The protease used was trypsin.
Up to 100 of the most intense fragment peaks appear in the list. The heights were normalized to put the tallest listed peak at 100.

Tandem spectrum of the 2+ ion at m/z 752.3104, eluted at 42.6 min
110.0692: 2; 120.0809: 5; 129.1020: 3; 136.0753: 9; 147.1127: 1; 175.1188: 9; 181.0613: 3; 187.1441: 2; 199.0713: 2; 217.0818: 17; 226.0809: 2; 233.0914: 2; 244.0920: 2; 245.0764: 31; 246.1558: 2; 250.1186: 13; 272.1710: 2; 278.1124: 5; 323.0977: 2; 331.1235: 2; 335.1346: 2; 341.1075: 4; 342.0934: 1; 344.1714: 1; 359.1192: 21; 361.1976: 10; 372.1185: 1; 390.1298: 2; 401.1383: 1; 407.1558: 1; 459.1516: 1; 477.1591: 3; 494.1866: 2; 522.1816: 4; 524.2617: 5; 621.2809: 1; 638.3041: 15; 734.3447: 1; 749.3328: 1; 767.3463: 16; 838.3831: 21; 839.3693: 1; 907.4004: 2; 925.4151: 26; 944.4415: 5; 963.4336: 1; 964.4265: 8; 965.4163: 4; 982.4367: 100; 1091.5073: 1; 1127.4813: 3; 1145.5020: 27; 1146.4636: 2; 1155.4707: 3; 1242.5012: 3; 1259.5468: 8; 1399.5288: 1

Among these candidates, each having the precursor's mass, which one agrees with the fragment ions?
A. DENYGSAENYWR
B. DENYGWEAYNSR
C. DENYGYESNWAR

A = DENYGSAENYWR. Matched b and y ions per candidate: 13 for A, 8 for B and 9 for C.

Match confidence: firm, 99%
Ion assignments: 136.08 imm Y | 175.12 y1+ | 217.08 a2+ | 226.08 EN-H2O internal | 244.09 EN internal | 245.08 b2+ | 250.12 NY-CO internal | 278.11 NY internal | 331.12 a3+ | 335.13 NYG internal | 341.11 b3-H2O+ | 342.09 b3-NH3+ | 344.17 y2-NH3+ | 359.12 b3+ | 361.20 y2+ | 407.16 ENY internal | 494.19 a4+ | 522.18 b4+ | 524.26 y3+ | 621.28 y4-NH3+ | 638.30 y4+ | 749.33 y5-H2O+ | 767.35 y5+ | 838.38 y6+ | 907.40 y7-H2O+ | 925.42 y7+ | 964.43 y8-H2O+ | 965.42 y8-NH3+ | 982.44 y8+ | 1127.48 y9-H2O+ | 1145.50 y9+ | 1259.55 y10+